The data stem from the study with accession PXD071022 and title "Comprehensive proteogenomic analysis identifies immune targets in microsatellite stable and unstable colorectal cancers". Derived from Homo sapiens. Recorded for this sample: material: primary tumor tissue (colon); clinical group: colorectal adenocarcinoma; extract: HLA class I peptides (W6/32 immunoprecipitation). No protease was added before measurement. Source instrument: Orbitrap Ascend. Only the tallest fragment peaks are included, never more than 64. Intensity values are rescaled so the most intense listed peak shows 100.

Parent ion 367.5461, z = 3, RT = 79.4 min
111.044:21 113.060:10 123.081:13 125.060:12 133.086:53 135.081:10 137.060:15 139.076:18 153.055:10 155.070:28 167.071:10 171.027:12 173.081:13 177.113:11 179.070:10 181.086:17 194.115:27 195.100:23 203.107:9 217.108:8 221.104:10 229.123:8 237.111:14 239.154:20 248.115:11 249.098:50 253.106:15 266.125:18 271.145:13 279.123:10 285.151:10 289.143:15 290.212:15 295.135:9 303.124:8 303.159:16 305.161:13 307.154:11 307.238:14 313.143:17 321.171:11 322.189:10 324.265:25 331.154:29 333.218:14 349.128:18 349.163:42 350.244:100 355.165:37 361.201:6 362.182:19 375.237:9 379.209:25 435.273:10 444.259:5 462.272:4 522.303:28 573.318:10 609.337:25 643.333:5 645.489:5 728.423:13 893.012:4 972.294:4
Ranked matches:
* QHILSSLRF	near certain
Modified residues: none
Calculated monoisotopic mass: 1099.6138 Da
Explained intensity: 20%
Cleavages seen: 6 of 8
Source protein: Nischarin (NISCH, Q9Y2I1)
Location: 751-759
Organism: Homo sapiens
Neutral mass: 1099.616 Da
Order not shown by the fragments: Q1-H2, R8-F9
Identified fragments: b2-H2O = 248.115, b2-NH3 = 249.098, b2 = 266.125, y2-NH3 = 305.161, y2 = 322.189, b3-H2O = 361.201, b3-NH3 = 362.182, b3 = 379.209, y3 = 435.273, y4 = 522.303, y5 = 609.337